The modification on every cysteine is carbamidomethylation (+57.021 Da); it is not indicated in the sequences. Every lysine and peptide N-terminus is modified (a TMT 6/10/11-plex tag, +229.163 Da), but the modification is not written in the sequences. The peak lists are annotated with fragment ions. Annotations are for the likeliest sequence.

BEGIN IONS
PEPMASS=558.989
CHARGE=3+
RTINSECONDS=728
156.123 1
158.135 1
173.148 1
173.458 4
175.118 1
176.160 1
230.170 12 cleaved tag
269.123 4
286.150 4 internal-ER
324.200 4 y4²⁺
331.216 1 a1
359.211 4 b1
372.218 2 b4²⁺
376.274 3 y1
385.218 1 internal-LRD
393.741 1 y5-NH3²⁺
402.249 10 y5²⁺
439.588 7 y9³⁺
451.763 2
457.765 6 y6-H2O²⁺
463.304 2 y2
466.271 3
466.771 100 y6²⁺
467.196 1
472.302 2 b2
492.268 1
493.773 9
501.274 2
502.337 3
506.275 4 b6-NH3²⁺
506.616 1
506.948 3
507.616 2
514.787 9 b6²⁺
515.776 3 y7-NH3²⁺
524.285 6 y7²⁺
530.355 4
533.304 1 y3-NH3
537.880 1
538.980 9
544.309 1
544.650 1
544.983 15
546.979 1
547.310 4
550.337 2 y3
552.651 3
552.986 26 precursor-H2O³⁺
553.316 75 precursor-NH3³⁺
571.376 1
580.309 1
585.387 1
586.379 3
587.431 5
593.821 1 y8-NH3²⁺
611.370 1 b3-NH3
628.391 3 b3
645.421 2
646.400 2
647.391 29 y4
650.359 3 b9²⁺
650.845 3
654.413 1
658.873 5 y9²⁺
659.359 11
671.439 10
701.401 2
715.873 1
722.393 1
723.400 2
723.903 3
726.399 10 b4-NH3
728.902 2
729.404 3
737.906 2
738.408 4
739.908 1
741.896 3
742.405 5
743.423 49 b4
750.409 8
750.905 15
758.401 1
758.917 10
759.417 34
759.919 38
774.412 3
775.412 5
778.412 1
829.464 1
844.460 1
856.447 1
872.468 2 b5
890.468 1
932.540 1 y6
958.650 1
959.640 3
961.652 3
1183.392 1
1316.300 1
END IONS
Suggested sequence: ELRDERPSSK
Probability: 99%
Modifications: only the fixed ones
Formula: C65[13C]8H125N19[15N]2O23
Share of listed intensity explained: 58%
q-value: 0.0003
Stretches of unproven order: none

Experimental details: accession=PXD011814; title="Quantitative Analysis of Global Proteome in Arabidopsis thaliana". The sample was obtained from Arabidopsis thaliana. Recorded for this sample: material: seedling. The digest was prepared with trypsin. These are HCD spectra acquired on Q Exactive.